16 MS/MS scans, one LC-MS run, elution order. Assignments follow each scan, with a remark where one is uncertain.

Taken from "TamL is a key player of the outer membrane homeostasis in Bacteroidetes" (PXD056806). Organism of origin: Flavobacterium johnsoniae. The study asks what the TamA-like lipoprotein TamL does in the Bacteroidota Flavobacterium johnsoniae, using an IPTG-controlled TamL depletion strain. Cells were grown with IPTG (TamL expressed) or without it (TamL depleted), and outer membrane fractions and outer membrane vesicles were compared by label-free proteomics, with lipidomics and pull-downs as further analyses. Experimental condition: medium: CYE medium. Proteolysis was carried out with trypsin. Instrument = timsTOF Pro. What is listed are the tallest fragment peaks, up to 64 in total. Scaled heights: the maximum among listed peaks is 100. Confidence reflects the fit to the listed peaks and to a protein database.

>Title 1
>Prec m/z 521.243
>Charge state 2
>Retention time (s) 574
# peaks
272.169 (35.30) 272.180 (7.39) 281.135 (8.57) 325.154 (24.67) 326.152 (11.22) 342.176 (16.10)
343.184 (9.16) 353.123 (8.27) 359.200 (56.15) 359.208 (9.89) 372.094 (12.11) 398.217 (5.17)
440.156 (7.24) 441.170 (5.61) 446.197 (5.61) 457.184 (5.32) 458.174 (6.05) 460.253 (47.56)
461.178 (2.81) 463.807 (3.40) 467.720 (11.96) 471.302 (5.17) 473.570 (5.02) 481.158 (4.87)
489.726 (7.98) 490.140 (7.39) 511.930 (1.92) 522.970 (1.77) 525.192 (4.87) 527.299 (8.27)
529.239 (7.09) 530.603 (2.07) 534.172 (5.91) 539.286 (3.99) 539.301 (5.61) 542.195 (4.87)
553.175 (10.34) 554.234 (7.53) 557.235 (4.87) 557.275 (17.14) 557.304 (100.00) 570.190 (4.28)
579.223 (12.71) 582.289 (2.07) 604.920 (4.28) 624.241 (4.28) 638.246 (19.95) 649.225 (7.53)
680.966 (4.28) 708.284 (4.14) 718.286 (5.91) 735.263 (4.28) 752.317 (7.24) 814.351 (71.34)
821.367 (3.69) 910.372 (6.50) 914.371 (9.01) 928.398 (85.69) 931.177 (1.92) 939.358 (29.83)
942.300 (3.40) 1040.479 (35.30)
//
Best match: LNN[Ammonia-loss]C[Carbamidomethyl]PTSPR [70%]
Labelled peaks: 272.17 y(2), 359.20 y(3), 460.25 y(4), 557.30 y(5), 814.35 y(7), 928.40 y(8), 325.15 b(3), 342.18 y(3)-NH3, 539.30 y(5)-H2O, 910.37 y(8)-H2O, 752.32 b(7)-H2O, 372.09 internal NN[Ammonia-loss]C[Carbamidomethyl]

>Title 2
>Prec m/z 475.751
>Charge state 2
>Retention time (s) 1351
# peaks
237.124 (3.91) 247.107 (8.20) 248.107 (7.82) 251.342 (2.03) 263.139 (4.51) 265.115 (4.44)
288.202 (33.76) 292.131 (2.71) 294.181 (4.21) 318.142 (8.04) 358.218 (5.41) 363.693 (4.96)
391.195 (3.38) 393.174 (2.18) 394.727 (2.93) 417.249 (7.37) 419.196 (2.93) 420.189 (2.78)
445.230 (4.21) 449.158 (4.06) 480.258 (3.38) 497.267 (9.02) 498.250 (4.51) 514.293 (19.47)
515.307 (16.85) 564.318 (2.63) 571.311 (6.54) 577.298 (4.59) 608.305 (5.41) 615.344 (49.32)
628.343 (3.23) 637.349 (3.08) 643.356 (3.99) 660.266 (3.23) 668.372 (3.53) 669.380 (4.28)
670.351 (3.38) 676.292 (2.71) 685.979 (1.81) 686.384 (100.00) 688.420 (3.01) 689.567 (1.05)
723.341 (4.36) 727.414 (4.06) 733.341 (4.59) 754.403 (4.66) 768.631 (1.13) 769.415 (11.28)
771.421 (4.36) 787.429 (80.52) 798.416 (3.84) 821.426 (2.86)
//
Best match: YTATPEIR [99%]
Labelled peaks: 288.20 y(2), 417.25 y(3), 514.29 y(4), 615.34 y(5), 686.38 y(6), 787.43 y(7), 265.12 b(2), 497.27 y(4)-NH3, 668.37 y(6)-H2O, 769.42 y(7)-H2O, 247.11 b(2)-H2O, 318.14 b(3)-H2O, 419.20 b(4)-H2O, 237.12 a(2)

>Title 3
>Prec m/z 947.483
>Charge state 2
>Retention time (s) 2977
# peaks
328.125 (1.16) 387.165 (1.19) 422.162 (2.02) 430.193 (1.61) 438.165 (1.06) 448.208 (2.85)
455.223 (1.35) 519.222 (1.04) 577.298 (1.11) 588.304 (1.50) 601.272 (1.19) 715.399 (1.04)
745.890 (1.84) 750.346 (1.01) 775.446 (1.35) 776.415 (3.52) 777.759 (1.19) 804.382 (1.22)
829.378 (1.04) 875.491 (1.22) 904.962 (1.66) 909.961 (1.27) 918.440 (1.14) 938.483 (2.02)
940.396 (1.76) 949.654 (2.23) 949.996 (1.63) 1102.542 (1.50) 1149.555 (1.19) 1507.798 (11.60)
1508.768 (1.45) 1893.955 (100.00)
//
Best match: SNNAPISYATVSLKEN[Deamidated]GK [75%]
Labelled peaks: 448.21 y(4), 776.42 y(7), 875.49 y(8), 387.17 b(4), 918.44 b(9), 430.19 y(4)-H2O, 745.89 y(14)-NH3++, 938.48 p-H2O++

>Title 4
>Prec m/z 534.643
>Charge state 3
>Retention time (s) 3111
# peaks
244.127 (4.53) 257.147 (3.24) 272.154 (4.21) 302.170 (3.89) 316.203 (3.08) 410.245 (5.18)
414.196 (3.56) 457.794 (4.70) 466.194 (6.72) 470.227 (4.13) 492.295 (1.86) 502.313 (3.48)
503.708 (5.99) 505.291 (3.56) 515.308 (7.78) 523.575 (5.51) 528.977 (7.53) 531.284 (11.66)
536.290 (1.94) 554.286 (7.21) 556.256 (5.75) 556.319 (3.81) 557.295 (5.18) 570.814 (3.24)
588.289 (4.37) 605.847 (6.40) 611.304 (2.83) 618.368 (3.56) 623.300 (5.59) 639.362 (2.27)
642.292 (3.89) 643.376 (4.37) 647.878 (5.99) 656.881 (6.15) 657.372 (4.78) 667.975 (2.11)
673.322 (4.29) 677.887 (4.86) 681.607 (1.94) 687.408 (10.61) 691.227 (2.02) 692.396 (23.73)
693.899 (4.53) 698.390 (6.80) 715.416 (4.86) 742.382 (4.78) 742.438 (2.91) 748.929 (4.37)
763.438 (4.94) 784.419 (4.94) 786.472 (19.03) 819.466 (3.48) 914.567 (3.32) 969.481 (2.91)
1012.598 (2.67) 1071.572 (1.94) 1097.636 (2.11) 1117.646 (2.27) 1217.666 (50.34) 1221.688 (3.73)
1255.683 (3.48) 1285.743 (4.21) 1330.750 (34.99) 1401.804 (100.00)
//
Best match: SIALTSDKVVT[Dehydrated]LSGTK [70%]; SIALTSDKVVTLS[Dehydrated]GTK [5%]; SIALTSDKVVTLSGT[Dehydrated]K [5%]
Same sequence; the site is what is uncertain.
Labelled peaks for the leading candidate: 505.29 y(5), 687.41 y(7), 786.47 y(8), 914.57 y(9), 457.79 y(9)++, 515.31 y(10)++, 1217.67 y(12), 1330.75 y(13), 1401.80 y(14), 1097.64 b(11), 605.85 b(12)++, 677.89 b(14)++, 656.88 y(13)-H2O++, 657.37 y(13)-NH3++, 692.40 y(14)-H2O++, 748.93 y(15)-H2O++, 302.17 internal LTS

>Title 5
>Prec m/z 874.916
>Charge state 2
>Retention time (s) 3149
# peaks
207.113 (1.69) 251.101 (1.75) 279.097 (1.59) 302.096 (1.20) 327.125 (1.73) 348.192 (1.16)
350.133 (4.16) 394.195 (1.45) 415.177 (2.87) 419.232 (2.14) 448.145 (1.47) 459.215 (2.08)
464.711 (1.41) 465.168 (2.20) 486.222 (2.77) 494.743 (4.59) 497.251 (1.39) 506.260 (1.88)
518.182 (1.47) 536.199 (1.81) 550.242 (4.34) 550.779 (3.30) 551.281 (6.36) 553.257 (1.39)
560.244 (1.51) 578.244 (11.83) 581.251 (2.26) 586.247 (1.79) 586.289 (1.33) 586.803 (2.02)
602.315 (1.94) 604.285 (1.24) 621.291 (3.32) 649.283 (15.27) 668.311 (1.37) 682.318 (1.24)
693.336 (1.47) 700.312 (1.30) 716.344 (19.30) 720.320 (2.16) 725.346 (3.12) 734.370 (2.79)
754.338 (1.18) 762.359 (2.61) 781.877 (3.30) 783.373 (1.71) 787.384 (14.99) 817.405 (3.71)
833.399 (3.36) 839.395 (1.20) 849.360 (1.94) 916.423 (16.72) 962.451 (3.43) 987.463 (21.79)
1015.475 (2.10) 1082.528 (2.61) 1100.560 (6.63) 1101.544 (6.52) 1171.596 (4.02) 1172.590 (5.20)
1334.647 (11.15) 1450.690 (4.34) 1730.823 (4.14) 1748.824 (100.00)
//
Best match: ADIDYALAEAHTT[Dehydrated]YGR [40%]; ADIDYALAEAHT[Dehydrated]TYGR [40%]
Same sequence; the site is what is uncertain.
Labelled peaks for the leading candidate: 716.34 y(6), 787.38 y(7), 916.42 y(8), 987.46 y(9), 1100.56 y(10), 550.78 y(10)++, 1171.60 y(11), 586.29 y(11)++, 1334.65 y(12), 725.35 y(13)++, 781.88 y(14)++, 839.40 y(15)++, 415.18 b(4), 578.24 b(5), 649.28 b(6), 762.36 b(7), 833.40 b(8), 962.45 b(9), 1082.53 y(10)-H2O, 560.24 b(5)-H2O, 1015.48 b(10)-H2O, 734.37 a(7), 1748.82 p, 251.10 internal DY-CO, 279.10 internal DY, 348.19 internal YAL, 350.13 internal DYA, 1172.59 y(11) iso1

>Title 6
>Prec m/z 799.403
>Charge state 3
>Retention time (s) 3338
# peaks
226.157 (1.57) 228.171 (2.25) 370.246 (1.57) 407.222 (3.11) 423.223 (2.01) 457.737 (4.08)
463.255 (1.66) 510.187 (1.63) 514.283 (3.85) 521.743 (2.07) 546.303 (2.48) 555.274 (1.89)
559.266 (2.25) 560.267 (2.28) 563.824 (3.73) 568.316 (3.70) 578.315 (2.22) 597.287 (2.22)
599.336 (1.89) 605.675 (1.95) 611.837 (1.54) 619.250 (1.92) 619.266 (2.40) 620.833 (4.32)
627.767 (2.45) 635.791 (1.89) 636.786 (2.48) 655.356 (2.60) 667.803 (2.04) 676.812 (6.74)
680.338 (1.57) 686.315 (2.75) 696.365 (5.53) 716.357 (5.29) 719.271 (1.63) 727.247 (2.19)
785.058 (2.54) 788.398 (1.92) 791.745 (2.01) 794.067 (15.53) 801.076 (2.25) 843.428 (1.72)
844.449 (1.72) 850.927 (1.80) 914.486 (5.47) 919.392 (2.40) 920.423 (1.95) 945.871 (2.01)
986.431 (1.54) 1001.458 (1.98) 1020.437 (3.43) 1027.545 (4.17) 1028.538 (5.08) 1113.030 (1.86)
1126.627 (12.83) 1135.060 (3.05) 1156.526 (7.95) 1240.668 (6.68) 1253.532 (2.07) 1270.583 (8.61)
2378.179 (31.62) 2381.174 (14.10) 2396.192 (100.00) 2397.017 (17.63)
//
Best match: KPEAAAQFALVNGTPGGTSS[Dehydrated]YGYK [10%]; KPEAAAQFALVNGTPGGTS[Dehydrated]SYGYK [10%]; KPEAAAQFALVNGT[Dehydrated]PGGTSSYGYK [5%]; KPEAAAQFALVNGTPGGT[Dehydrated]SSYGYK [5%]
Same sequence; the site is what is uncertain.
Labelled peaks for the leading candidate: 686.32 y(6), 1156.53 y(12), 1270.58 y(13), 635.79 y(13)++, 850.93 y(17)++, 226.16 b(2), 568.32 b(6), 696.37 b(7), 843.43 b(8), 914.49 b(9), 457.74 b(9)++, 1027.55 b(10), 514.28 b(10)++, 1126.63 b(11), 563.82 b(11)++, 1240.67 b(12), 620.83 b(12)++, 1253.53 y(13)-NH3, 676.81 y(14)-NH3++, 611.84 b(12)-H2O++, 2396.19 p

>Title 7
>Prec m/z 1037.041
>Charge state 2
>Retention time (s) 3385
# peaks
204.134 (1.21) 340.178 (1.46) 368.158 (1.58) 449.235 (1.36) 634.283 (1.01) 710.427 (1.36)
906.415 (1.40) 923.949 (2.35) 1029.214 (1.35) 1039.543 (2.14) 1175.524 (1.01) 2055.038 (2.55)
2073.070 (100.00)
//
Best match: IIQQEISLIEKENSEN[Deamidated]GK [50%]; IIQQEISLIEKEN[Deamidated]SENGK [10%]
Same sequence; the site is what is uncertain.
Labelled peaks for the leading candidate: 204.13 y(2), 906.42 y(8), 923.95 y(16)++, 2073.07 p

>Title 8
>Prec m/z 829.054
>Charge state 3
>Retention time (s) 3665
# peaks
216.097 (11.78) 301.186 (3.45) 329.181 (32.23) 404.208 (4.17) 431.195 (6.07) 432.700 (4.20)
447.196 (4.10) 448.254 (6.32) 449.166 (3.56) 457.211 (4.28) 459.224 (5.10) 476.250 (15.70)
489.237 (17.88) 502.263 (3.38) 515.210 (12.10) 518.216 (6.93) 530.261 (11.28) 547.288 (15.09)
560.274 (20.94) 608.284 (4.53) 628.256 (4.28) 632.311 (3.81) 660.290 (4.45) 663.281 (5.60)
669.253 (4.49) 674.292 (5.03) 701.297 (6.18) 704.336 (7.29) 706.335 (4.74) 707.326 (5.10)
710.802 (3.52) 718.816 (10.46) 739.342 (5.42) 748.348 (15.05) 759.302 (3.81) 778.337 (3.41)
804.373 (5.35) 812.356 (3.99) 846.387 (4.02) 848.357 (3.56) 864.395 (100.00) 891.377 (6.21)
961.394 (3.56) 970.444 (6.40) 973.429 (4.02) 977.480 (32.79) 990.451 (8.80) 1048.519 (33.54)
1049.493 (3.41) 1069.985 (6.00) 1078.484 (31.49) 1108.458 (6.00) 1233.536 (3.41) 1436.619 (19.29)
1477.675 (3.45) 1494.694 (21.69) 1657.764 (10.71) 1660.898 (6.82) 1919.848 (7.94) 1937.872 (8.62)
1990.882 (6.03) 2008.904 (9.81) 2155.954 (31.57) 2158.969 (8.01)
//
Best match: TNIFADDNVSSSNAALGTYASN[Ammonia-loss]NR [20%]; TNIFADDNVSSSNAALGTYASNN[Ammonia-loss]R [20%]
Same sequence; the site is what is uncertain.
Labelled peaks for the leading candidate: 1049.49 y(10), 748.35 y(15)++, 216.10 b(2), 329.18 b(3), 476.25 b(4), 547.29 b(5), 891.38 b(8), 990.45 b(9), 1436.62 b(14), 848.36 y(8)-NH3, 1477.68 y(15)-H2O, 739.34 y(15)-H2O++, 846.39 y(17)-NH3++, 961.39 y(19)-NH3++, 1069.99 y(21)-H2O++, 459.22 b(4)-NH3, 530.26 b(5)-NH3, 973.43 b(9)-NH3, 1233.54 b(12)-H2O, 301.19 a(3), 448.25 a(4), 449.17 internal FADD

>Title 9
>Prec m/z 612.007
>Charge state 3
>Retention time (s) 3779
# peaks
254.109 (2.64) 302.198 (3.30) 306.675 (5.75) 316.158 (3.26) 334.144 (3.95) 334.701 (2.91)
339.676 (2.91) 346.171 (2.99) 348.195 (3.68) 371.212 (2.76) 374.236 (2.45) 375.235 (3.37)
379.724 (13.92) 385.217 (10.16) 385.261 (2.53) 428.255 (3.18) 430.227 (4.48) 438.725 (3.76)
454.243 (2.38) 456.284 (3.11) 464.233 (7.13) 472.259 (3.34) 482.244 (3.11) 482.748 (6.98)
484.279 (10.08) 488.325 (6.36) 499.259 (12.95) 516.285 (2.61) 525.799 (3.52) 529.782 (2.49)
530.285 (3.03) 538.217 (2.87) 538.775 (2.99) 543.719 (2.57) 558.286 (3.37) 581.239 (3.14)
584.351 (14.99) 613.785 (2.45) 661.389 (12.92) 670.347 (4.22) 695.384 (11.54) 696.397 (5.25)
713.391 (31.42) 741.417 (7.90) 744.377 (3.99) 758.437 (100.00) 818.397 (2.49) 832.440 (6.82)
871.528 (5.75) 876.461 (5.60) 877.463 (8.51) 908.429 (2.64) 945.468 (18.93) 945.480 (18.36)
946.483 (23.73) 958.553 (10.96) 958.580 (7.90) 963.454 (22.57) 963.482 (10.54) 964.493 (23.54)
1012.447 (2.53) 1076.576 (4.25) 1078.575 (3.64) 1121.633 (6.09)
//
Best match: REVNITYSLPSSLVQK [99%]
Labelled peaks: 374.24 y(3), 661.39 y(6), 758.44 y(7), 379.72 y(7)++, 871.53 y(8), 958.55 y(9), 1121.63 y(10), 385.22 b(3), 499.26 b(4), 306.68 b(5)++, 713.39 b(6), 876.46 b(7), 438.73 b(7)++, 963.48 b(8), 482.24 b(8)++, 1076.58 b(9), 741.42 y(7)-NH3, 371.21 y(7)-NH3++, 695.38 b(6)-H2O, 348.20 b(6)-H2O++, 430.23 b(7)-NH3++, 945.48 b(8)-H2O, 529.78 b(9)-H2O++, 530.29 b(9)-NH3++

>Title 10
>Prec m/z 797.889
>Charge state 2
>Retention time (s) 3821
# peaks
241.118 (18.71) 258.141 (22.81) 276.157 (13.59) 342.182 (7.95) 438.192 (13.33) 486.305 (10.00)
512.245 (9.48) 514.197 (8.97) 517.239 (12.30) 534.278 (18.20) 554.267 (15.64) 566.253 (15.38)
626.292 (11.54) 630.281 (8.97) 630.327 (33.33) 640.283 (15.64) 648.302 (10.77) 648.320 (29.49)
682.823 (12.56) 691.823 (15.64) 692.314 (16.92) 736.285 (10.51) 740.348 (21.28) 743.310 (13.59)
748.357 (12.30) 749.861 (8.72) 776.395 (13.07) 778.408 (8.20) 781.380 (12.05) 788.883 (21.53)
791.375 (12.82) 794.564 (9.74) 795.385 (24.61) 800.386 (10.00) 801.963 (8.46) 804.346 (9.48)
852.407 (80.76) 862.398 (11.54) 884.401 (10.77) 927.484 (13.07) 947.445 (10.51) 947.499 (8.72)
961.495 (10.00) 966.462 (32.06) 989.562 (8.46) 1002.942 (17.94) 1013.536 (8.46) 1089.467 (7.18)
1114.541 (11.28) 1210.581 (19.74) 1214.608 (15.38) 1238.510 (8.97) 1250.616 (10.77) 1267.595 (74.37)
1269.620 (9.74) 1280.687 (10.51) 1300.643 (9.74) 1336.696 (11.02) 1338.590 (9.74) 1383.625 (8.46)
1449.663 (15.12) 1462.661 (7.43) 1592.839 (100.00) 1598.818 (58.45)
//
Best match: VIDGPFNGFN[Deamidated]GTVEK [30%]
Labelled peaks: 276.16 y(2), 648.32 y(6), 795.39 y(7), 852.41 y(8), 966.46 y(9), 1210.58 y(11), 1267.60 y(12), 691.82 y(13)++, 748.36 y(14)++, 800.39 b(8), 947.45 b(9), 258.14 y(2)-H2O, 682.82 y(13)-H2O++, 788.88 p-H2O++

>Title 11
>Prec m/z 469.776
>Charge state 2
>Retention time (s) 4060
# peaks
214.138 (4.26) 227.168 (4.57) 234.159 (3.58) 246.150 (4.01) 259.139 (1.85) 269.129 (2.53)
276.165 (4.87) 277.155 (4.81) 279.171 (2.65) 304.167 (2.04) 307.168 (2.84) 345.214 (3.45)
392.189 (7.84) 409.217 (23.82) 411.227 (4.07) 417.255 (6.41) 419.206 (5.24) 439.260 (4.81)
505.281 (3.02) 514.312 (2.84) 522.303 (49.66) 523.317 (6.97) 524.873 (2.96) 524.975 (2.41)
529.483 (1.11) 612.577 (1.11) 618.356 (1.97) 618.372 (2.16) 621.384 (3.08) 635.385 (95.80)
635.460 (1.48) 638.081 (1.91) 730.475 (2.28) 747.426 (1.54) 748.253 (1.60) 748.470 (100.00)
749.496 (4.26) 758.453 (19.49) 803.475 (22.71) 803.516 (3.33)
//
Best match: GFVILRYA [35%]
Labelled peaks: 409.22 y(3), 522.30 y(4), 635.39 y(5), 304.17 b(3), 417.26 b(4), 392.19 y(3)-NH3, 505.28 y(4)-NH3, 618.36 y(5)-NH3, 276.17 a(3)

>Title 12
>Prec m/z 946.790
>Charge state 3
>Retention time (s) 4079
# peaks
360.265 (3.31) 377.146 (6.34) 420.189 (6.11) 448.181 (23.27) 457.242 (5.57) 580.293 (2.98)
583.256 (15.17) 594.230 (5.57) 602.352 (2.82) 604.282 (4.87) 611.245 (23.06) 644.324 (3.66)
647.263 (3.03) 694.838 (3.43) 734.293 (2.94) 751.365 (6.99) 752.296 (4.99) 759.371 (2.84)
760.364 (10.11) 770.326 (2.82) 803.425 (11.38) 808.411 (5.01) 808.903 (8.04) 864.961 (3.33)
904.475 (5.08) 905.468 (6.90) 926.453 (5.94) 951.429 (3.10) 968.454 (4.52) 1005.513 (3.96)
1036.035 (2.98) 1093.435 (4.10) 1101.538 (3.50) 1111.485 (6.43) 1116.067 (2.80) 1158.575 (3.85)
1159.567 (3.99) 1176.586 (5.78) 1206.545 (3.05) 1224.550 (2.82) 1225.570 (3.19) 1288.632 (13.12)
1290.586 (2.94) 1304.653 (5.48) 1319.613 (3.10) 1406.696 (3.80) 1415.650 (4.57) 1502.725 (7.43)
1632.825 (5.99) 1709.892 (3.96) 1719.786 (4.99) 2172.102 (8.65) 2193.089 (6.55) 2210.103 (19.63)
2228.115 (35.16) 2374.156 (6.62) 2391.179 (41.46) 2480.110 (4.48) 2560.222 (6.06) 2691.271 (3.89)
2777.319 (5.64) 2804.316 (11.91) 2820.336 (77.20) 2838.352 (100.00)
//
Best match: FDNAYGTNDLILNT[Dehydrated]QGNTTSNNEVLK [50%]; FDNAYGTND[Dehydrated]LILNTQGNTTSNNEVLK [10%]; FDNAYGT[Dehydrated]NDLILNTQGNTTSNNEVLK [10%]
Same sequence; the site is what is uncertain.
Labelled peaks for the leading candidate: 602.35 y(5), 803.43 y(7), 904.48 y(8), 1005.51 y(9), 1176.59 y(11), 1304.65 y(12), 751.37 y(14)++, 2228.12 y(21), 2391.18 y(22), 1288.63 y(24)++, 2691.27 y(25), 377.15 b(3), 448.18 b(4), 611.25 b(5), 1224.55 b(11), 1719.79 b(16), 2480.11 b(23), 1101.54 y(10)-H2O, 1158.58 y(11)-H2O, 1159.57 y(11)-NH3, 1709.89 y(16)-H2O, 2210.10 y(21)-H2O, 2374.16 y(22)-NH3, 752.30 b(7)-NH3, 1206.55 b(11)-H2O, 1319.61 b(12)-H2O, 420.19 a(4), 2838.35 p

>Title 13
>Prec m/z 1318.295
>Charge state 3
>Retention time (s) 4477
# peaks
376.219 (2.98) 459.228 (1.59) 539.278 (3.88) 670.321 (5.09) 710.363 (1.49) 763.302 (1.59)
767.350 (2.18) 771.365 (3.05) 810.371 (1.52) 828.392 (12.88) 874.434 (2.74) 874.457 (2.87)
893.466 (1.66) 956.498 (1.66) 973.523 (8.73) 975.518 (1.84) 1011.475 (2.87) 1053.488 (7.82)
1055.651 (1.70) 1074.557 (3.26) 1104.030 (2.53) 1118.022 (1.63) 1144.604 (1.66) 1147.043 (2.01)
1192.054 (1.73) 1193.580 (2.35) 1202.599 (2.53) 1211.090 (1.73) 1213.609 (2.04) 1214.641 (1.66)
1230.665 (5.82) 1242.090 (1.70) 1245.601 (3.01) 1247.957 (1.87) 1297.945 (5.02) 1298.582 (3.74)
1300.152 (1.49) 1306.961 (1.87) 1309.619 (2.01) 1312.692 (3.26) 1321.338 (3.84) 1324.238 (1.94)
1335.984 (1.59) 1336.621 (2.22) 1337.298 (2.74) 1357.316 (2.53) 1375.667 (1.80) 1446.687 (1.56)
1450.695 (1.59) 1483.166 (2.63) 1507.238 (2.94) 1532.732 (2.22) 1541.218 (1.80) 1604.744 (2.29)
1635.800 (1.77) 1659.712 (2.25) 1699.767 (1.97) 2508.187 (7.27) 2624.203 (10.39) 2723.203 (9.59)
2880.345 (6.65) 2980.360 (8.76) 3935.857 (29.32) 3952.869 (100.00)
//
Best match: ITTTSIEQVTGVQN[Deamidated]GTSESNASTLSGANFDLGTMYQTK [70%]; ITTTSIEQVTGVQ[Deamidated]NGTSESNASTLSGANFDLGTMYQTK [10%]
Same sequence; the site is what is uncertain.
Labelled peaks for the leading candidate: 376.22 y(3), 539.28 y(4), 670.32 y(5), 771.37 y(6), 828.39 y(7), 1532.73 y(14), 1053.49 y(20)++, 1118.02 y(21)++, 2723.20 y(26), 2980.36 y(29), 874.46 b(8), 973.52 b(9), 1074.56 b(10), 1230.67 b(12), 2508.19 b(25), 810.37 y(7)-H2O, 956.50 b(9)-NH3, 1213.61 b(12)-NH3, 2880.35 b(29)-NH3, 3952.87 p

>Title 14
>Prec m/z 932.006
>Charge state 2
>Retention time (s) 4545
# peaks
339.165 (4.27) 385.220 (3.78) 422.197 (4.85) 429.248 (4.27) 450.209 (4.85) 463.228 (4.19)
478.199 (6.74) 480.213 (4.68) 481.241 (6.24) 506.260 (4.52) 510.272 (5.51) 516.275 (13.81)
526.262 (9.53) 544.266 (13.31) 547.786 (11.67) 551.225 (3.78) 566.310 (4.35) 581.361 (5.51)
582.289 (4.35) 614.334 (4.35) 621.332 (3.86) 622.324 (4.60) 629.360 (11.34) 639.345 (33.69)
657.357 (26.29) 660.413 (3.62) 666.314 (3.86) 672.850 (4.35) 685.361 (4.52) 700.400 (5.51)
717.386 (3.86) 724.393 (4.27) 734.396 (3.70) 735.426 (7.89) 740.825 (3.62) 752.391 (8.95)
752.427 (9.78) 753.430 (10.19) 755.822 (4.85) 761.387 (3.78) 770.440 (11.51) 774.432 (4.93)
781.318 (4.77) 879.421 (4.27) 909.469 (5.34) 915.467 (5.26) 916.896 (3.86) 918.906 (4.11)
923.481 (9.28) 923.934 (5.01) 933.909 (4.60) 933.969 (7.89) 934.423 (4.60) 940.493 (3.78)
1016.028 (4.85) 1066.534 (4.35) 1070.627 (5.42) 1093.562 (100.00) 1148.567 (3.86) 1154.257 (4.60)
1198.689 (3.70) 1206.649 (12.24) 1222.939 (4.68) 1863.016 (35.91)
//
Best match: STQGGLIIPGIYSLSNSR [60%]
Labelled peaks: 463.23 y(4), 1093.56 y(10), 1206.65 y(11), 657.36 b(7), 770.44 b(8), 526.26 b(6)-H2O, 639.35 b(7)-H2O, 752.43 b(8)-H2O, 629.36 a(7), 923.48 p-NH3++

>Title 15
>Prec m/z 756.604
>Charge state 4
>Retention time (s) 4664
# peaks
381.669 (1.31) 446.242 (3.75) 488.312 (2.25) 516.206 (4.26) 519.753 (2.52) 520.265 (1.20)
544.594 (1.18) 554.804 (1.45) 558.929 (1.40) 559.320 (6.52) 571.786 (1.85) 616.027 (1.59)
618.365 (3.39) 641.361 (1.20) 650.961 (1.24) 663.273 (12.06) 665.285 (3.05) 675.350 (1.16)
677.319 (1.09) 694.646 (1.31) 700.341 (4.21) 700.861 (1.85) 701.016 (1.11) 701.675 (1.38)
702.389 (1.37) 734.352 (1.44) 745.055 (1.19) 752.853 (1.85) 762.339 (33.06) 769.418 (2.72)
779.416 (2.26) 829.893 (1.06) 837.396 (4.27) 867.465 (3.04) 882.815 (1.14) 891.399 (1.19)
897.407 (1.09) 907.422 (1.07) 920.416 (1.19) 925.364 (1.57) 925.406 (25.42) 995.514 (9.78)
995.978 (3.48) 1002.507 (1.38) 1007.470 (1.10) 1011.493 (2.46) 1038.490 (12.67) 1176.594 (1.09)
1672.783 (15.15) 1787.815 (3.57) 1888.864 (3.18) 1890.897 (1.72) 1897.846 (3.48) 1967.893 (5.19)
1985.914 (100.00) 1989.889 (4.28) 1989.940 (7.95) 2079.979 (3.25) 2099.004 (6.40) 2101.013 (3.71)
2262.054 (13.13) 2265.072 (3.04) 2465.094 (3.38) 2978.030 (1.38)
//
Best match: REDDFVYLPTDPLASTSYENILGGNAK and a calcium ion in place of two protons (+37.947 Da), position not fixed by the fragments [40%]
Labelled peaks: 446.24 y(5), 559.32 y(6), 1672.78 y(16), 1787.82 y(17), 1888.86 y(18), 1985.91 y(19), 2099.00 y(20), 2262.05 y(21), 516.21 b(4), 663.27 b(5), 762.34 b(6), 925.41 b(7), 1038.49 b(8), 519.75 b(8)++, 2465.09 b(21), 769.42 y(8)-NH3, 1967.89 y(19)-H2O, 1890.90 b(17)-NH3, 734.35 a(6), 897.41 a(7)

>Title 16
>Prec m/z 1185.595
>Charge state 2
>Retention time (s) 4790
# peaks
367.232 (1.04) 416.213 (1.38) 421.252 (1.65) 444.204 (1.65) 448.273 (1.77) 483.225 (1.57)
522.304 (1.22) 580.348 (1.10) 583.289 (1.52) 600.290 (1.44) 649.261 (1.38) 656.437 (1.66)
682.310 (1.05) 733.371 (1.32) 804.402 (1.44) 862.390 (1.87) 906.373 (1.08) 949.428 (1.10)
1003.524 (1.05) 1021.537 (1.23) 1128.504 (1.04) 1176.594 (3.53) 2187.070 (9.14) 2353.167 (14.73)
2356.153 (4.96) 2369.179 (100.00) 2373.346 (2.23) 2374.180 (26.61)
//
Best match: N[Deamidated]GTGIGVDFSTNSTFNTPVSLLK [55%]
Labelled peaks: 656.44 y(6), 444.20 b(5), 600.29 b(7), 862.39 b(9), 949.43 b(10), 483.23 b(6)-H2O, 416.21 a(5), 1176.59 p-H2O++